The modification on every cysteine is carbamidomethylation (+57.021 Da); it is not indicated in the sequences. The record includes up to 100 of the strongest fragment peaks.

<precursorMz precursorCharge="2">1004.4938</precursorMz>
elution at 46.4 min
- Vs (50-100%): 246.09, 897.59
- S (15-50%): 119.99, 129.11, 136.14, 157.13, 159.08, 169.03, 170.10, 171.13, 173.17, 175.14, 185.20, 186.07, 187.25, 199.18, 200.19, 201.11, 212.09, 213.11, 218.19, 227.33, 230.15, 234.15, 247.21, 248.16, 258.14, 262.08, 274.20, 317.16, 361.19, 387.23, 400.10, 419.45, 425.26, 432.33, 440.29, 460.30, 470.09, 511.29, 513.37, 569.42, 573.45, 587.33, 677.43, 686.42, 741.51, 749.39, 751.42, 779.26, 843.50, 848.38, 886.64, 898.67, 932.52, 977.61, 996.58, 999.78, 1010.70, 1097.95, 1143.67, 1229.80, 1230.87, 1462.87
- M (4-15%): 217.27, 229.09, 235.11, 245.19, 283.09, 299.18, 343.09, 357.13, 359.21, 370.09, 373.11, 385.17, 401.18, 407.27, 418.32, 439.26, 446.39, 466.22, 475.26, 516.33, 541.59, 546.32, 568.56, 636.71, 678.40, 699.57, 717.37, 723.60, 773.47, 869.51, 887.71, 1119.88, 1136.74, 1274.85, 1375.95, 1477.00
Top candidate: NMATGASTCDLSILLVDAR [99%]
Precursor error: -1.7 ppm
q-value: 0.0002
Precursor neutral mass: 2006.973 Da
Residues whose order the peaks leave open: N1-A3, S7-T8, C9-D10, S12-I13, D17-A18
Peak annotations:
* 246.09 = b2 or y2
* 361.19 = y3
* 886.64 = y8
* 686.42 = y6
* 317.16 = b3
* 175.14 = y1
* 460.30 = y4
* 573.45 = y5
* 999.78 = y9
* 400.10 = b4-H2O
* 218.19 = a2
* 1462.87 = y13
* 157.13 = y1-H2O
* 299.18 = b3-H2O
* 717.37 = b8-NH3
* 869.51 = y8-NH3
* 887.71 = y8 13C
* 1274.85 = y11
* 475.26 = b5
* 546.32 = b6
* 418.32 = b4
* 229.09 = b2-NH3

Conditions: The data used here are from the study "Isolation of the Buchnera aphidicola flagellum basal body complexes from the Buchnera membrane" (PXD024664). Sample: Buchnera aphidicola str. APS (Acyrthosiphon pisum). Buchnera cells isolated from pea aphids, lysed (lysozyme, EDTA, Triton, DNase), pH 10, 5000g spins, 30,000g pellet in TET buffer; SDS-PAGE bands excised; C18 nanoLC-MS/MS on Orbitrap Fusion, HCD; SEQUEST/Proteome Discoverer. Digestion: trypsin. Measured on Orbitrap Fusion. Fragment m/z values are accurate only to about 0.5.